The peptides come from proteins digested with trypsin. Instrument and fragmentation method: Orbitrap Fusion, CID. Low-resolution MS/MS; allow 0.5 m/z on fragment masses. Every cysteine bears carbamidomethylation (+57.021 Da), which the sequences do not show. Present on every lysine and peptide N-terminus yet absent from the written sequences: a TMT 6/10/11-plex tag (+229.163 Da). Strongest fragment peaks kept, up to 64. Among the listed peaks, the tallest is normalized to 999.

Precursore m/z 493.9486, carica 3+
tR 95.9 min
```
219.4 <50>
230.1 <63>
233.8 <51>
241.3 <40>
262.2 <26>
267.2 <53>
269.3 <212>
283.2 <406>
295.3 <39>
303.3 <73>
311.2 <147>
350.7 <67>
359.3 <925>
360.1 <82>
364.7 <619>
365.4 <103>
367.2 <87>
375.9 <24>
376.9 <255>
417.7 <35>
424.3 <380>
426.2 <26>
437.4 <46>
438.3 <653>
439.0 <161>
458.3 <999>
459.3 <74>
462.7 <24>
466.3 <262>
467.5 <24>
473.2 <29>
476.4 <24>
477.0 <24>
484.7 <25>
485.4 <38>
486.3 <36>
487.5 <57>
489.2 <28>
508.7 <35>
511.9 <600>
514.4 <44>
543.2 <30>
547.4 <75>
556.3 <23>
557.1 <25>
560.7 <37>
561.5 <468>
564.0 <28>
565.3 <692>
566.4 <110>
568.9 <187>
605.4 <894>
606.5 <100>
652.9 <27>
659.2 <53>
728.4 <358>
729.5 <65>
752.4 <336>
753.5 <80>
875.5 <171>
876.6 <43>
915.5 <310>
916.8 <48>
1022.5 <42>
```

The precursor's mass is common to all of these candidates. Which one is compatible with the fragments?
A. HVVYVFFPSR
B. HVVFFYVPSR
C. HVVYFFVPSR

Result: C, HVVYFFVPSR. Totals of matched b and y ions: 17 for A, 16 for B and 23 for C.

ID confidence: almost certain, 99%
Peak labels: 262.2: y2, 283.2: b3++, 303.3: y5++, 359.3: y3, 360.1: y3 iso1, 364.7: b4++, 367.2: b1, 376.9: y6++, 438.3: a2 or b5++, 458.3: y4, 459.3: y4 iso1, 466.3: b2, 467.5: b2 iso1, 511.9: b6++, 547.4: b3-H2O, 561.5: b7++, 565.3: b3, 566.4: b3 iso1, 605.4: y5, 606.5: y5 iso1, 728.4: b4, 729.5: b4 iso1, 752.4: y6, 753.5: y6 iso1, 875.5: b5, 876.6: b5 iso1, 915.5: y7, 1022.5: b6